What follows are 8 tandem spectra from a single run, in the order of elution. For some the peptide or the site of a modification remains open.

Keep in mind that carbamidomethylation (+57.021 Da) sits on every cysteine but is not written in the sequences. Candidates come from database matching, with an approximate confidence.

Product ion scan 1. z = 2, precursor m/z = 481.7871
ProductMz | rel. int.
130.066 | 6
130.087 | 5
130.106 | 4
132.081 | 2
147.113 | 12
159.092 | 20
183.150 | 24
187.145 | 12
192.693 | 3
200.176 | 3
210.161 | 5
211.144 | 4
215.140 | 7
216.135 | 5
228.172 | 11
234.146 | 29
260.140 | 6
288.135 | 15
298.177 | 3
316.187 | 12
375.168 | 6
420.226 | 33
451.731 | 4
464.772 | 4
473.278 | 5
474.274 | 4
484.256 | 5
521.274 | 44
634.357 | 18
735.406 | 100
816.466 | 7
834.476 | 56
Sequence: KVTITWSK
Conf.: confident
Close rivals: -
PTMs: none
Calculated monoisotopic mass: 961.5597 Da
Share of listed intensity explained: 88%
Protein match: Titin (Ttn, A2ASS6)
Position in protein: 4560-4567
Species: Mus musculus
Order not fixed by the main ion series: none
Peak identities: y1 = 147.113; y2 = 234.146; y3 = 420.226; y4 = 521.274; y5 = 634.357; y6 = 735.406; y7 = 834.476; b2 = 228.172; b7 = 816.466; y1-NH3 = 130.087; y2-H2O = 216.135; b2-H2O = 210.161; b2-NH3 = 211.144; a2 = 200.176; precursor-NH3++ = 473.278; int(TI-CO) = 187.145; int(TI) = 215.140; int(TW-CO) = 260.140; int(TW) = 288.135; int(TIT-H2O) = 298.177; int(TIT) = 316.187; int(TWS) = 375.168; W immonium = 159.092

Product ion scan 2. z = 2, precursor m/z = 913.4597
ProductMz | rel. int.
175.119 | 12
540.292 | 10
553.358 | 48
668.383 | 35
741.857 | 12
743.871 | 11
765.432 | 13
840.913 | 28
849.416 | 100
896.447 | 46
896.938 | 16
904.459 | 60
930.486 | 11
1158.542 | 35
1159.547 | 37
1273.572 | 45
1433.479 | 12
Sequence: IPEGERVDFDDIHRK
Conf.: fairly confident
Close rivals: -
PTMs: none
Calculated monoisotopic mass: 1824.9119 Da
Share of listed intensity explained: 62%
Protein match: Troponin T, slow skeletal muscle (Tnnt1, O88346)
Position in protein: 55-69
Species: Mus musculus
Order not fixed by the main ion series: I1-E3, G4-D8, F9-D10, I12-K15
Peak identities: y4 = 553.358; y5 = 668.383; y7 = 930.486; y12++ = 743.871; b8 = 896.447; b10 = 1158.542; b11 = 1273.572; precursor-H2O++ = 904.459; b10 isotope = 1159.547

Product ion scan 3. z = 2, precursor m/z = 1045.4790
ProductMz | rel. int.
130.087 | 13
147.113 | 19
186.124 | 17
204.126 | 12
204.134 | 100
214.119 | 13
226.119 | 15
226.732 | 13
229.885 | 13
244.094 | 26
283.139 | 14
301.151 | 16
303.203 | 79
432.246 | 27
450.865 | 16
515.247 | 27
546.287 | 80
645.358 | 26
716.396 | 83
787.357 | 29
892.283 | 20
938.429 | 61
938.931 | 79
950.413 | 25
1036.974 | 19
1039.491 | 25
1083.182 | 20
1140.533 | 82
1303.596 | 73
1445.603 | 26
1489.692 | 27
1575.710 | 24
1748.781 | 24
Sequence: VDKGDSGQYTCYAVNEVGK
Conf.: confident
Close rivals: -
PTMs: only the fixed ones
Calculated monoisotopic mass: 2088.9422 Da
Share of listed intensity explained: 85%
Protein match: Titin (Ttn, A2ASS6)
Position in protein: 9103-9121
Species: Mus musculus
Order not fixed by the main ion series: V1-D2, K3-D5, S6-Q8, C11-Y12
Peak identities: y1 = 147.113; y2 = 204.134; y3 = 303.203; y4 = 432.246; y5 = 546.287; y6 = 645.358; y7 = 716.396; y9 = 1039.491; y10 = 1140.533; y11 = 1303.596; y14 = 1575.710; y17++ = 938.429; b5 = 515.247; b8 = 787.357; b9 = 950.413; b13 = 1445.603; y1-NH3 = 130.087; y2-H2O = 186.124; precursor-NH3++ = 1036.974; int(VN) = 214.119; int(NE) = 244.094; int(DKG) = 301.151; y17++ isotope = 938.931

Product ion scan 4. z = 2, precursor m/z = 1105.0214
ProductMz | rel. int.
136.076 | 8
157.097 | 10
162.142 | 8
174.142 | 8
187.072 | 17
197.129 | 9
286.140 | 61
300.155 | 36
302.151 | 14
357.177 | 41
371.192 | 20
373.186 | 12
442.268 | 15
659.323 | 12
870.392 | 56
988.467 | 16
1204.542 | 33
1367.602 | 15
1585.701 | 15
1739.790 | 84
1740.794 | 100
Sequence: VGEIAPGFAYSEYEKEYEK
Conf.: fairly confident
Close rivals: -
PTMs: none
Calculated monoisotopic mass: 2208.0263 Da
Share of listed intensity explained: 84%
Protein match: Titin (Ttn, A2ASS6)
Position in protein: 1204-1222
Species: Mus musculus
Order not fixed by the main ion series: V1-G2, I4-A5, P6-G7, F8-A9, S11-E12, Y13-K19
Peak identities: y7 = 988.467; y9 = 1204.542; y10 = 1367.602; y12 = 1585.701; y14 = 1739.790; y14++ = 870.392; b2 = 157.097; b3 = 286.140; int(GE) = 187.072; int(GEI) = 300.155; int(PGF) = 302.151; int(GEIA) = 371.192; int(APGF) = 373.186; Y immonium = 136.076; y14 isotope = 1740.794

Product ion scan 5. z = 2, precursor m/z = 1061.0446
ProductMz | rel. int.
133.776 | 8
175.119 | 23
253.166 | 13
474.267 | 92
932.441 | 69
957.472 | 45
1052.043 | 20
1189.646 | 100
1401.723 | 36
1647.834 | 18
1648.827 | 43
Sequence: IRAESYPDSSTLVIDVAER
Conf.: tentative
Close rivals: -
Peak identities: y1 = 175.119; y4 = 474.267; y11 = 1189.646; y13 = 1401.723; b8 = 932.441; b15 = 1647.834; b2-NH3 = 253.166; precursor-H2O++ = 1052.043

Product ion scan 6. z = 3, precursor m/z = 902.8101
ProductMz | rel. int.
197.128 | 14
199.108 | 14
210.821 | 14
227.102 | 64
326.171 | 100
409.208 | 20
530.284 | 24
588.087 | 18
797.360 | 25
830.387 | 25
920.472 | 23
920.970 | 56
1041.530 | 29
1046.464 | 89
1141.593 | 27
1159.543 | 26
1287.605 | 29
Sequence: VPEVTVLEPLKDVQLSEGQDAHFR
Conf.: fairly confident
Close rivals: -
PTMs: none
Calculated monoisotopic mass: 2705.4024 Da
Share of listed intensity explained: 78%
Protein match: Obscurin (Obscn, A2AAJ9)
Position in protein: 5193-5216
Species: Mus musculus
Order not fixed by the main ion series: V1-P2, T5-V6, L7-E8, P9-V13, S16-E17, G18-D20, A21-R24
Peak identities: y4 = 530.284; y7 = 830.387; y9 = 1046.464; y10 = 1159.543; y11 = 1287.605; y16++ = 920.472; y18++ = 1041.530; y20++ = 1141.593; b2 = 197.128; b3 = 326.171; int(PE-CO) = 199.108; int(PE) = 227.102

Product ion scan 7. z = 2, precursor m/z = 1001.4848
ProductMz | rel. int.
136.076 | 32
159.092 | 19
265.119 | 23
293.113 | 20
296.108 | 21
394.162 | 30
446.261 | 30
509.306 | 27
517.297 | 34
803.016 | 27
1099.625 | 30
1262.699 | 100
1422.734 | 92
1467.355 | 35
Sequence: YETWCYELNLIAEGLK
Conf.: fairly confident
Close rivals: -
PTMs: only the fixed ones
Calculated monoisotopic mass: 2000.9554 Da
Share of listed intensity explained: 79%
Protein match: AMP deaminase 1 (Ampd1, Q3V1D3)
Position in protein: 727-742
Species: Mus musculus
Order not fixed by the main ion series: Y1-E2, E7-I11, E13-K16
Peak identities: y4 = 446.261; y5 = 517.297; y10 = 1099.625; y11 = 1262.699; y12 = 1422.734; b2 = 293.113; b3 = 394.162; a2 = 265.119; Y immonium = 136.076; W immonium = 159.092

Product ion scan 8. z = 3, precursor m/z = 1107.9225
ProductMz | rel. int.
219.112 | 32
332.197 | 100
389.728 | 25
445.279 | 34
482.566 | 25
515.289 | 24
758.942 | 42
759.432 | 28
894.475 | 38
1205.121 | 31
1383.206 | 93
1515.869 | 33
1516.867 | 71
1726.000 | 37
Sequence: AFLLIEDLTGSCFEPLPQGLLLHELPDRK
Conf.: fairly confident
Close rivals: -
PTMs: only the fixed ones
Calculated monoisotopic mass: 3320.7479 Da
Share of listed intensity explained: 49%
Protein match: Fat storage-inducing transmembrane protein 1 (Fitm1, Q91V79)
Position in protein: 141-169
Species: Mus musculus
Order not fixed by the main ion series: A1-F2, I5-E14, P15-L16, P17-L22, H23-L25, P26-K29
Peak identities: y4 = 515.289; y7 = 894.475; y13 = 1515.869; y15 = 1726.000; b2 = 219.112; b3 = 332.197; b4 = 445.279

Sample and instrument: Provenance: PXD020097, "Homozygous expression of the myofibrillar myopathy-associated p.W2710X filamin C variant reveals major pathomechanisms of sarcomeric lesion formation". The biological material was derived from Mus musculus. Laser microdissection of type I and II soleus fiber sarcoplasm; formic acid lysis, reduction/alkylation, tryptic digestion; ~200 ng peptides on UltiMate 3000 nano LC coupled to Q Exactive, label-free DDA; Mascot search, spectral counting. The sample: material: soleus muscle fiber sarcoplasm, laser-microdissected; extract: tryptic digest. The peptides result from digestion with trypsin. Tandem mass spectra were obtained on Q Exactive.